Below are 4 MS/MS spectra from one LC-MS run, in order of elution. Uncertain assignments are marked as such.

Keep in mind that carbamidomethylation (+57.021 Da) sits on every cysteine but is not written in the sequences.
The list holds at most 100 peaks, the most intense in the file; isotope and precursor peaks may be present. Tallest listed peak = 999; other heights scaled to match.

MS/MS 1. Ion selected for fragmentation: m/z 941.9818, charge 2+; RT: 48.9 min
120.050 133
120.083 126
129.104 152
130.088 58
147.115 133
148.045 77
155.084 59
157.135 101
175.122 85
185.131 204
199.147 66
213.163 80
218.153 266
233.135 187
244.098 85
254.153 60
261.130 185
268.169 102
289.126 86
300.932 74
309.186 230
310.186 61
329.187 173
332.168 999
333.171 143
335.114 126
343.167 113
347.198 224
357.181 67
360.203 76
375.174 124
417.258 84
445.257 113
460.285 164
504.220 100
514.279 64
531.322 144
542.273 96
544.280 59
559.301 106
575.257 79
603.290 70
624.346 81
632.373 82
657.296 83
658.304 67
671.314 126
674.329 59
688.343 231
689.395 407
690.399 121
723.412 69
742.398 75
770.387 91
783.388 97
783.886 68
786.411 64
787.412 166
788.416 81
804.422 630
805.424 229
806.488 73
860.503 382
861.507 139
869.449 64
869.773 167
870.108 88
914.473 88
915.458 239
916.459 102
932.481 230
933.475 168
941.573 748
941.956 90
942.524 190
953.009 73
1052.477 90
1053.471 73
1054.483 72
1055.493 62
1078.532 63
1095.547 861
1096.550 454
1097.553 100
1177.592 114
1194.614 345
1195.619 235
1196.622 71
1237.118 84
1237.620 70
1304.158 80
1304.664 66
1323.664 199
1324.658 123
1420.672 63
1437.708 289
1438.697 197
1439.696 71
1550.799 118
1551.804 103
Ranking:
* ALM(+15.99)INEVYQN(+0.98)GTALEAK via the M+1 peak: very likely, 90%
Explained intensity: 67%
Precursor neutral mass: 1881.949 Da (M+1 peak)
Fragment matches:
m/z 129.104: y1-H2O
m/z 130.088: y1-NH3
m/z 147.115: y1
m/z 157.135: a2
m/z 185.131: b2
m/z 218.153: y2
m/z 233.135: internal LM(+15.99)-CO
m/z 244.098: internal NE
m/z 261.130: internal LM(+15.99)
m/z 268.169: b3-CH4SO
m/z 329.187: y3-H2O
m/z 332.168: b3
m/z 333.171: b3 iso1
m/z 343.167: internal NEV
m/z 347.198: y3
m/z 357.181: internal INE
m/z 375.174: internal M(+15.99)IN
m/z 417.258: a4
m/z 445.257: b4
m/z 460.285: y4
m/z 504.220: internal M(+15.99)INE
m/z 531.322: y5
m/z 542.273: b5-NH3
m/z 559.301: b5
m/z 624.346: b6-CH4SO
m/z 632.373: y6
m/z 671.314: b6-NH3
m/z 688.343: b6
m/z 689.395: y7
m/z 690.399: y7 iso1
m/z 723.412: b7-CH4SO
m/z 770.387: b7-NH3
m/z 786.411: y8-H2O
m/z 787.412: b7
m/z 788.416: b7 iso1
m/z 804.422: y8
m/z 805.424: y8 iso1
m/z 914.473: y9-H2O
m/z 915.458: y9-NH3
m/z 916.459: y9-NH3 iso1
m/z 932.481: y9
m/z 1078.532: b9
m/z 1095.547: y10
m/z 1096.550: y10 iso1
m/z 1097.553: y10 iso2
m/z 1177.592: y11-NH3
m/z 1194.614: y11
m/z 1195.619: y11 iso1
m/z 1196.622: y11 iso2
m/z 1323.664: y12
m/z 1324.658: y12 iso1
m/z 1420.672: y13-NH3
m/z 1437.708: y13
m/z 1550.799: y14
m/z 1551.804: y14 iso1

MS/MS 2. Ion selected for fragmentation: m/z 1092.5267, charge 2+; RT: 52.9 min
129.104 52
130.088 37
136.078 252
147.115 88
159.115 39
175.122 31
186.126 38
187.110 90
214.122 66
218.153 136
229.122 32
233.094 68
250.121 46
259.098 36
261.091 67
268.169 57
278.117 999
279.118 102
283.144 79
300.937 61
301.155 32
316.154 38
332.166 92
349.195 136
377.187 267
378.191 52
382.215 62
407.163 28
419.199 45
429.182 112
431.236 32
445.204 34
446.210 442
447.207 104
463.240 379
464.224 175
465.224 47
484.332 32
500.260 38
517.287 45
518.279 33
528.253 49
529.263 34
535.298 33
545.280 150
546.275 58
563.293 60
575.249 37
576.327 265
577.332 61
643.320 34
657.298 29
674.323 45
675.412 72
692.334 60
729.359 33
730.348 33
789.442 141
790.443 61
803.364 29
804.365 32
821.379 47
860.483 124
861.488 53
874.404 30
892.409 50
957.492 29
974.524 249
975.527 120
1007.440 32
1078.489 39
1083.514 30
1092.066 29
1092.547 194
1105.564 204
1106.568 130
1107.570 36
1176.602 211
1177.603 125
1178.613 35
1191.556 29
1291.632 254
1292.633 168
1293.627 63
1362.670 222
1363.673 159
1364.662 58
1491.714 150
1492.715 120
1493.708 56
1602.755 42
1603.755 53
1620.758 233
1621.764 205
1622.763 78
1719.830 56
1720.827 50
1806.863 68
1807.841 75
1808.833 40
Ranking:
* YNVSVEEADAMNANVINMAK via the M+1 peak: near certain, 99%
Explained intensity: 83%
From protein: DsbA family oxidoreductase (BTBSAS_180002, A0A1D2L0D1)
Residues: 60-79
Organism: Brochothrix thermosphacta
Precursor neutral mass: 2183.039 Da (M+1 peak)
Fragment matches:
m/z 129.104: y1-H2O
m/z 130.088: y1-NH3
m/z 136.078: Imm-Y
m/z 147.115: y1
m/z 159.115: internal VS-CO
m/z 186.126: internal NV-CO
m/z 187.110: internal VS
m/z 214.122: internal NV
m/z 218.153: y2
m/z 229.122: internal VE
m/z 250.121: a2
m/z 259.098: internal EE
m/z 261.091: b2-NH3
m/z 278.117: b2
m/z 279.118: b2 iso1
m/z 283.144: internal NVS-H2O
m/z 301.155: internal NVS
m/z 316.154: internal SVE
m/z 332.166: y3-NH3
m/z 349.195: y3
m/z 377.187: b3
m/z 378.191: b3 iso1
m/z 446.210: b4-H2O
m/z 463.240: y4
m/z 464.224: b4
m/z 465.224: b4 iso1
m/z 535.298: a5
m/z 545.280: b5-H2O
m/z 563.293: b5
m/z 576.327: y5
m/z 577.332: y5 iso1
m/z 674.323: b6-H2O
m/z 692.334: b6
m/z 789.442: y7
m/z 790.443: y7 iso1
m/z 803.364: b7-H2O
m/z 804.365: b7-H2O iso1
m/z 821.379: b7
m/z 860.483: y8
m/z 861.488: y8 iso1
m/z 874.404: b8-H2O
m/z 957.492: y9-NH3
m/z 974.524: y9
m/z 975.527: y9 iso1
m/z 1007.440: b9
m/z 1078.489: b10
m/z 1083.514: prec-NH3++
m/z 1105.564: y10
m/z 1106.568: y10 iso1
m/z 1107.570: y10 iso2
m/z 1176.602: y11
m/z 1177.603: y11 iso1
m/z 1178.613: y11 iso2
m/z 1291.632: y12
m/z 1292.633: y12 iso1
m/z 1293.627: y12 iso2
m/z 1362.670: y13
m/z 1363.673: y13 iso1
m/z 1491.714: y14
m/z 1492.715: y14 iso1
m/z 1493.708: y14 iso2
m/z 1602.755: y15-H2O
m/z 1603.755: y15-H2O iso1
m/z 1620.758: y15
m/z 1621.764: y15 iso1
m/z 1622.763: y15 iso2
m/z 1719.830: y16
m/z 1720.827: y16 iso1
m/z 1806.863: y17

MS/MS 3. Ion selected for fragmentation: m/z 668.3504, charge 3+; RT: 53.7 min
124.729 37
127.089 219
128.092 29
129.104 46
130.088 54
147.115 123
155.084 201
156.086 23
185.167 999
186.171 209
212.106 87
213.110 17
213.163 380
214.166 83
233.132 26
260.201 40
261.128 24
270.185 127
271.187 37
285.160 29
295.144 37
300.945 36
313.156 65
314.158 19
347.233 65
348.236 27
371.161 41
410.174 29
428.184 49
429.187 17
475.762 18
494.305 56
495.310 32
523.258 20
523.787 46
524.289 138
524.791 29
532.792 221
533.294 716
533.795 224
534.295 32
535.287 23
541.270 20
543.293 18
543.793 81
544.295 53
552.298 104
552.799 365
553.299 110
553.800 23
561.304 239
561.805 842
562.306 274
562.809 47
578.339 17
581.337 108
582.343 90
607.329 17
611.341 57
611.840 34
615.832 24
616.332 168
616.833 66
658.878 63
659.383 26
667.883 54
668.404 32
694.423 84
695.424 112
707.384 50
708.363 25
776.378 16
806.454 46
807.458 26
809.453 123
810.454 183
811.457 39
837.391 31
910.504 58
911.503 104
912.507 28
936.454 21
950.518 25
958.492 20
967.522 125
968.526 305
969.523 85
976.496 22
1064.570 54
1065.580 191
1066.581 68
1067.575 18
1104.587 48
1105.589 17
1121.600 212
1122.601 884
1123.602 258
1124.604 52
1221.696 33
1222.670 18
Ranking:
* HLDVIEVPYVEDATM(+15.99)VR via the M+1 peak: long shot, 35%
Precursor neutral mass: 2002.029 Da (M+1 peak)
Fragment matches:
m/z 233.132: b4++
m/z 578.339: b5
m/z 707.384: b6
m/z 806.454: b7
m/z 807.458: b7 iso1
m/z 837.391: y7
m/z 936.454: y8

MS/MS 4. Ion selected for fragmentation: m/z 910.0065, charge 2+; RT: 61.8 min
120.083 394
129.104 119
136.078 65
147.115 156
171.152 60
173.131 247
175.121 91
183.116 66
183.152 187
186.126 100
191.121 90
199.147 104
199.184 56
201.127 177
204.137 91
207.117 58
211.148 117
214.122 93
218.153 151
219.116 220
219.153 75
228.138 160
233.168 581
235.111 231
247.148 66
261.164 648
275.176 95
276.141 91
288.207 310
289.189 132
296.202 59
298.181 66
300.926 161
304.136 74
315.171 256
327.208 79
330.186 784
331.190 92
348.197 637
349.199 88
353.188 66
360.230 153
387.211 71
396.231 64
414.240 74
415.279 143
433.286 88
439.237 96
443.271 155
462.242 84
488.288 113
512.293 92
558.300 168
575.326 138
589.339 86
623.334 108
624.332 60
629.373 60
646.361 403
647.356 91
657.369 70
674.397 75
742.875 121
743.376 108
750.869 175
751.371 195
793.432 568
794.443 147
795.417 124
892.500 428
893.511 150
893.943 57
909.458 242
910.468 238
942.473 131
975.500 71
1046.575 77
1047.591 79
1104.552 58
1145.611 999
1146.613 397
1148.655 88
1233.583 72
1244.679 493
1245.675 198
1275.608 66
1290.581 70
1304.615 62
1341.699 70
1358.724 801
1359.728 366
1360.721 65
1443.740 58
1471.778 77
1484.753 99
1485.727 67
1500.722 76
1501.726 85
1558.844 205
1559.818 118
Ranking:
* LFSINVN(-17.03)GVVFGTQAAAK: likely, 70%
Precursor neutral mass: 1817.998 Da
Fragment matches:
m/z 120.083: Imm-F
m/z 129.104: y1-H2O
m/z 147.115: y1
m/z 171.152: internal VV-CO
m/z 186.126: internal NV-CO
m/z 199.147: internal VV
m/z 201.127: y2-NH3
m/z 207.117: internal FS-CO
m/z 214.122: internal NV
m/z 218.153: y2
m/z 219.153: internal VF-CO
m/z 228.138: internal IN
m/z 233.168: a2
m/z 235.111: internal FS
m/z 247.148: internal VF
m/z 261.164: b2
m/z 289.189: y3
m/z 315.171: internal SIN
m/z 327.208: internal INV
m/z 330.186: b3-H2O
m/z 331.190: b3-H2O iso1
m/z 348.197: b3
m/z 349.199: b3 iso1
m/z 353.188: internal VN(-17.03)GV
m/z 360.230: y4
m/z 414.240: internal SINV
m/z 443.271: b4-H2O
m/z 462.242: internal FSIN
m/z 488.288: y5
m/z 558.300: b5-NH3
m/z 575.326: b5
m/z 589.339: y6
m/z 646.361: y7
m/z 657.369: b6-NH3
m/z 674.397: b6
m/z 793.432: y8
m/z 892.500: y9
m/z 893.511: y9 iso1
m/z 1145.611: y12
m/z 1146.613: y12 iso1
m/z 1244.679: y13
m/z 1245.675: y13 iso1
m/z 1341.699: y14-NH3
m/z 1358.724: y14
m/z 1359.728: y14 iso1
m/z 1360.721: y14 iso2
m/z 1558.844: y16

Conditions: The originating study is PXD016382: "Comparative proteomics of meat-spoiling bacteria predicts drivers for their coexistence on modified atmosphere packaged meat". Sample details: material: bacterial cells; medium: meat simulation medium; time: exponential growth phase. The digest was prepared with trypsin. Data were collected with HCD fragmentation on Q Exactive HF-X.